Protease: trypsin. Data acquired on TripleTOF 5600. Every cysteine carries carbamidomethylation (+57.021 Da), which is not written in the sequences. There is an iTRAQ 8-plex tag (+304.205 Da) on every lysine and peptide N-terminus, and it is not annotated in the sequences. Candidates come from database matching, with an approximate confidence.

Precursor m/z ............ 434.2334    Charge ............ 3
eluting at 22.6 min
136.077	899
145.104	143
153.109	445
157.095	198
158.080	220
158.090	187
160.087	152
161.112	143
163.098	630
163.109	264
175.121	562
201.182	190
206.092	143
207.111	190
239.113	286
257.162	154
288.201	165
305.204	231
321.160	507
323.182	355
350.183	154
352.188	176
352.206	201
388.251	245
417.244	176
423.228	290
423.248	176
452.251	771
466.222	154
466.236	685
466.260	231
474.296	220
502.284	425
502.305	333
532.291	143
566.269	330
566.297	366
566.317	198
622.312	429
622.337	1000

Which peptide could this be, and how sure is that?
M[Oxidation]NLGVGAYR (0.99)

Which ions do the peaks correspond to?
136.077 is immonium Y | 175.121 is y1 | 321.160 is y2-NH3 | 452.251 is b1 | 566.297 is b2 | 622.337 is y6

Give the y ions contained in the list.
y1 and y6.